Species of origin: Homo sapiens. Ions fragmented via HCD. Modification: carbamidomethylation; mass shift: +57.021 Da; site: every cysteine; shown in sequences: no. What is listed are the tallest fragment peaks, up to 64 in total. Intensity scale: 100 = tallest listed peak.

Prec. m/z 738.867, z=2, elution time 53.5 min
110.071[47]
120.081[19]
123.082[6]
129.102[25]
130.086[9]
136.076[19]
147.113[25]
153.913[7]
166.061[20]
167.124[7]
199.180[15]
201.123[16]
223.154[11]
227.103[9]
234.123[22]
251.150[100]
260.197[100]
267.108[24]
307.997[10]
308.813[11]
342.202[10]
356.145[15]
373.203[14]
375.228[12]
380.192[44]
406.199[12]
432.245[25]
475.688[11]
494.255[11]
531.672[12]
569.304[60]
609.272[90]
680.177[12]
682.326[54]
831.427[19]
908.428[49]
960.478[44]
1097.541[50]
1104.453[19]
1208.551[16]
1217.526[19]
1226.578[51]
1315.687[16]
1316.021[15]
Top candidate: IHEHEYVHGDIK
Probability: 99%
Other contenders: none
PTMs: none | Monoisotopic mass: 1475.7157 Da | Share of listed intensity explained: 76% | Backbone bonds with an ion: 10 of 11 | Organism: Homo sapiens
Assigned peaks:
imm. H 110.071
y(1)-H2O 129.102
y(1)-NH3 130.086
imm. Y 136.076
y(1) 147.113
a(2) 223.154
b(2) 251.150
y(2) 260.197
internal HE 267.108
y(3) 375.228
b(3) 380.192
y(4) 432.245
y(5) 569.304
b(10)++ 609.272
y(11)++ 682.326
y(7) 831.427
b(7) 908.428
y(8) 960.478
y(9) 1097.541
y(10)-H2O 1208.551
b(10) 1217.526
y(10) 1226.578